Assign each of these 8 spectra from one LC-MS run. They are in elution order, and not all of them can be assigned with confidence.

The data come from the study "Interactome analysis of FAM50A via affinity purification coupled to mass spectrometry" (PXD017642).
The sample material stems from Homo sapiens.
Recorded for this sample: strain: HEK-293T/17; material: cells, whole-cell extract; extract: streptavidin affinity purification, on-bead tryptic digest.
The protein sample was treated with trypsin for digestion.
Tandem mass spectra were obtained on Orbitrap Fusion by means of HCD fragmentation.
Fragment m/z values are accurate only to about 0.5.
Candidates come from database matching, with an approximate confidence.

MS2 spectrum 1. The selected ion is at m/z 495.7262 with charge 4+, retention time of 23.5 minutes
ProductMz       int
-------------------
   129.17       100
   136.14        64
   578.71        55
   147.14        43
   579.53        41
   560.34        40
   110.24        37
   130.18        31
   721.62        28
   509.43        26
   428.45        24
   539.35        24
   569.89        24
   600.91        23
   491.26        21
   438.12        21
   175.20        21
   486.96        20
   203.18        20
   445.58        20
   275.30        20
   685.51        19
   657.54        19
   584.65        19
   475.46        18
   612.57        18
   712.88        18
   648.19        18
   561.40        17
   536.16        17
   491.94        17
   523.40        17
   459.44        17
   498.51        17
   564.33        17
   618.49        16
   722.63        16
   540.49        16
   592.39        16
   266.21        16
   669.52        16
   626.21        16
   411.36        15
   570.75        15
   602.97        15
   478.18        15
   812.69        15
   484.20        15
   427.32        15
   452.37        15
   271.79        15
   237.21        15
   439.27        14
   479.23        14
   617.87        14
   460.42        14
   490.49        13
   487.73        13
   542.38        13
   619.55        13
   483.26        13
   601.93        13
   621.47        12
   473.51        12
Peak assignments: {"275.30": "y2", "509.43": "y4", "669.52": "y6", "600.91": "y10++", "721.62": "y13++", "175.20": "b2", "411.36": "b4", "539.35": "b5", "459.44": "b9++", "129.17": "y1-H2O", "147.14": "y1 or a2", "110.24": "Imm-H", "136.14": "Imm-Y"}
Candidate: SSVHQPGSHYCQGCAYKK
Posterior probability: 90%

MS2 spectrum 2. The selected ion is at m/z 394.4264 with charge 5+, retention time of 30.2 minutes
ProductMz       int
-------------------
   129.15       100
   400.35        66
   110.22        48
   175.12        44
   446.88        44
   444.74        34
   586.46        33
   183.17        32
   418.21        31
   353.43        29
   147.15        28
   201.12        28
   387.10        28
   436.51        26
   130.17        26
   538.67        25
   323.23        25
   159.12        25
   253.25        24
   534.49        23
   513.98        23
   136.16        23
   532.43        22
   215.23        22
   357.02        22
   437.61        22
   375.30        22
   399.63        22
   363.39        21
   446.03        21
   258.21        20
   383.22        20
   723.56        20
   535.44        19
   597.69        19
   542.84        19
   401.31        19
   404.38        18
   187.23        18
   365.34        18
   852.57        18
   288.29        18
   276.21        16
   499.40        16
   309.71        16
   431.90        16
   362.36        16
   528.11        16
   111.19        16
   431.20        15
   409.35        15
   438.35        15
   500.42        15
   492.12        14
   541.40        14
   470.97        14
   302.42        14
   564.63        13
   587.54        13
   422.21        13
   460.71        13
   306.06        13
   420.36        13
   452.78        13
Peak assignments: {"175.12": "y1", "400.35": "y3", "499.40": "y4", "586.46": "y5", "723.56": "y6", "852.57": "y7", "597.69": "y10++", "444.74": "b8++", "215.23": "a2", "110.22": "Imm-H", "401.31": "y3 iso1", "587.54": "y5 iso1"}
Candidate: IELHGKPIEVEHSVPKR
Posterior probability: 90%
Modified residues: none
Order taken from the database: I1-P7, E9-V10, P15-K16

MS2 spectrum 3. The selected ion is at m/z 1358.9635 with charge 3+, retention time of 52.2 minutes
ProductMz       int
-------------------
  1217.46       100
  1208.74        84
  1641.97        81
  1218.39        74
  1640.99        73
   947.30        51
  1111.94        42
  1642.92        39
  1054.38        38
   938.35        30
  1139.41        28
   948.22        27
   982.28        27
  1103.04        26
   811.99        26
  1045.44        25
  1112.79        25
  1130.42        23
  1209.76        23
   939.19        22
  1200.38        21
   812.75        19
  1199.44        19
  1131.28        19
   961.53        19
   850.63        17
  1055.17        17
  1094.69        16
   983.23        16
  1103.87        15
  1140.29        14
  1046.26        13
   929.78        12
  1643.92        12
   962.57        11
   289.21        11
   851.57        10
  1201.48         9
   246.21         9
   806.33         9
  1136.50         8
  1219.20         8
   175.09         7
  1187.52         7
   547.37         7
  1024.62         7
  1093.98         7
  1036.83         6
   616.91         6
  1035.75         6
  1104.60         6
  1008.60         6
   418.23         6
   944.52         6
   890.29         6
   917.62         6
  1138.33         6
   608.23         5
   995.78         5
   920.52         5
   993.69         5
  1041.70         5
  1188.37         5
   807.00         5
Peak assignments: nothing assigned
Candidate: none found

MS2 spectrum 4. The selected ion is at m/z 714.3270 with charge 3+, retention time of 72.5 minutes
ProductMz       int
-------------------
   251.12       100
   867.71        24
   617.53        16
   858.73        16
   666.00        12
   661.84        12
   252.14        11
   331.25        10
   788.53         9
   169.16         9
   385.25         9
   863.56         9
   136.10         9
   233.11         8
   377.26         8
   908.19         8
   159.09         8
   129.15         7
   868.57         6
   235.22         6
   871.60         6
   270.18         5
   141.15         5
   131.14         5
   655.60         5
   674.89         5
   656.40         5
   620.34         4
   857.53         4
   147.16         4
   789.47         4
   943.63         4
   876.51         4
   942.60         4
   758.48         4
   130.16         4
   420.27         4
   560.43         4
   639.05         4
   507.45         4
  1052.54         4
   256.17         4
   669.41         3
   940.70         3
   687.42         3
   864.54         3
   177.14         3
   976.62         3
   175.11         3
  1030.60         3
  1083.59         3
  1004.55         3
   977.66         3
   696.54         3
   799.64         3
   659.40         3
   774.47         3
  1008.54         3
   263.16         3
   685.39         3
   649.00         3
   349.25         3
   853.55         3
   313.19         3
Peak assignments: {"349.25": "y3", "853.55": "y9", "976.62": "y21++", "331.25": "y3-H2O", "233.11": "a2"}
Candidate: [Acetyl]-M[Oxidation]APGSVTSDISPSSTSTAGSSR
Posterior probability: 25%

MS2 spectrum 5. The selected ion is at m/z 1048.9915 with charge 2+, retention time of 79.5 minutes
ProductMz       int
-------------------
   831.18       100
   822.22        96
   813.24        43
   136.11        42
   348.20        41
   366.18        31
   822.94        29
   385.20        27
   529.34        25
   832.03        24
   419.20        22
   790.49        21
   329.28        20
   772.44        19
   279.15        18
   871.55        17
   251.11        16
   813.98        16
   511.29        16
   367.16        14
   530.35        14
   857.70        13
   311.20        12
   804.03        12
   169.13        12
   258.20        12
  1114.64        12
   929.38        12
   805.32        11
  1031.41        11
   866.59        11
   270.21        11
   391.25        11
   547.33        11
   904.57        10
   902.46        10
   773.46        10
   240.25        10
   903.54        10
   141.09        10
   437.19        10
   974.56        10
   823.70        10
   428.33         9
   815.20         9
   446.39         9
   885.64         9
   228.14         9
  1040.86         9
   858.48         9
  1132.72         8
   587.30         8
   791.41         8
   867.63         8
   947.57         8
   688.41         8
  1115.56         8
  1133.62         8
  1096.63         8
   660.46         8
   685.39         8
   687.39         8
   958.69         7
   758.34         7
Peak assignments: nothing assigned
Candidate: unidentified

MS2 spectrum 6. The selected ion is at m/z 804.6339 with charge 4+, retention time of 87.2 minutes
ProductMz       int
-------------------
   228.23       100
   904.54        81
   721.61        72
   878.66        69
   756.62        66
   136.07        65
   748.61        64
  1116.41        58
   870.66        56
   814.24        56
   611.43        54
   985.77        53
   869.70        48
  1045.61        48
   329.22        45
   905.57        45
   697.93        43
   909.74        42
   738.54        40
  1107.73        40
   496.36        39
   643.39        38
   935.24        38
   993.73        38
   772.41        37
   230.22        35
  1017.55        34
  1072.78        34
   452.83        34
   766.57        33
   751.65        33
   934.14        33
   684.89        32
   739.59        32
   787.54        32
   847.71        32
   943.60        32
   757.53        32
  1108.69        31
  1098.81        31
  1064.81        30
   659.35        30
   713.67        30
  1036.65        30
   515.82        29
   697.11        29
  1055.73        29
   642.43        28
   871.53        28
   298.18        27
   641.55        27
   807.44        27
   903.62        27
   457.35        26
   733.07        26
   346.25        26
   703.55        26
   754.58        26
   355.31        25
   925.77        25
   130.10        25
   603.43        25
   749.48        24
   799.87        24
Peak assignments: nothing assigned
Candidate: no reliable match

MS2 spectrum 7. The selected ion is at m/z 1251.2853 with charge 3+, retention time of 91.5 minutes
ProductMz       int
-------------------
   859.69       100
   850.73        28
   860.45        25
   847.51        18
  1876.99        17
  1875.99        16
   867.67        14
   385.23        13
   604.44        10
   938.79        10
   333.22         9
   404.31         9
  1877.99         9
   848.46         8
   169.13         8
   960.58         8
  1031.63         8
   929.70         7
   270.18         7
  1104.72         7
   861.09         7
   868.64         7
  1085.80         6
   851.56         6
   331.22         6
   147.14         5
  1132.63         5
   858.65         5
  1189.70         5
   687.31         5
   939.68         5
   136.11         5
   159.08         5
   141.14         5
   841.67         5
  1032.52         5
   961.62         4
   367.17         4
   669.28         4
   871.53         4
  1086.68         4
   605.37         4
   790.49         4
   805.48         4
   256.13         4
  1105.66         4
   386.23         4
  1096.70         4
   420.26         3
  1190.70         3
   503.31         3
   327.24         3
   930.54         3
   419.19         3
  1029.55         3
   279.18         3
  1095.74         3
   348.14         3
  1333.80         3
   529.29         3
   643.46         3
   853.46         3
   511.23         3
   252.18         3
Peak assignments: nothing assigned
Candidate: not identified

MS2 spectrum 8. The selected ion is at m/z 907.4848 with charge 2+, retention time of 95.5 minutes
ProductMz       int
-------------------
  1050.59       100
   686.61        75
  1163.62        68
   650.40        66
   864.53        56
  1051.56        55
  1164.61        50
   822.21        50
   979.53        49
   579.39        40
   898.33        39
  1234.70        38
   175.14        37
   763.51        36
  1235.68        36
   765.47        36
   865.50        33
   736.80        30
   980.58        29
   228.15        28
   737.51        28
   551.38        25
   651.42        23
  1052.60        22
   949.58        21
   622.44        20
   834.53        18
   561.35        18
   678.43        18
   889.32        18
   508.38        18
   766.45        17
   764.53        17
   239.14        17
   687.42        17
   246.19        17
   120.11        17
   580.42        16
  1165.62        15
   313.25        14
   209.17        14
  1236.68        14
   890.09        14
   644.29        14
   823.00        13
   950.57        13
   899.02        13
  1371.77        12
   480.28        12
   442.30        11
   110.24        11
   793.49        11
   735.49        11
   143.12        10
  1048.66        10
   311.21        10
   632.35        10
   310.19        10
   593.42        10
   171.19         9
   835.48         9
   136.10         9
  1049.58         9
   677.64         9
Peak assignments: {"175.14": "y1", "508.38": "y4", "678.43": "y6", "765.47": "y7", "864.53": "y8", "979.53": "y9", "1050.59": "y10", "1163.62": "y11", "1234.70": "y12", "1371.77": "y13", "686.61": "y13++", "793.49": "y15++", "822.21": "y16++", "171.19": "b2", "228.15": "b3", "442.30": "b5", "579.39": "b6", "650.40": "b7", "763.51": "b8", "834.53": "b9", "949.58": "b10", "1048.66": "b11", "561.35": "b6-H2O", "632.35": "b7-H2O", "143.12": "a2", "313.25": "a4", "551.38": "a6", "622.44": "a7", "735.49": "a8", "898.33": "precursor-H2O++", "110.24": "Imm-H", "120.11": "Imm-F", "580.42": "b6 iso1", "651.42": "b7 iso1", "764.53": "b8 iso1", "766.45": "y7 iso1", "835.48": "b9 iso1", "865.50": "y8 iso1", "950.57": "b10 iso1", "980.58": "y9 iso1", "1051.56": "y10 iso1", "1164.61": "y11 iso1", "1235.68": "y12 iso1"}
Candidate: GIGLTHALADVSGLAFDR picked at isotope +1
Posterior probability: 90%
Modified residues: none
Order taken from the database: G1-I2, L4-T5, G13-L14, A15-D17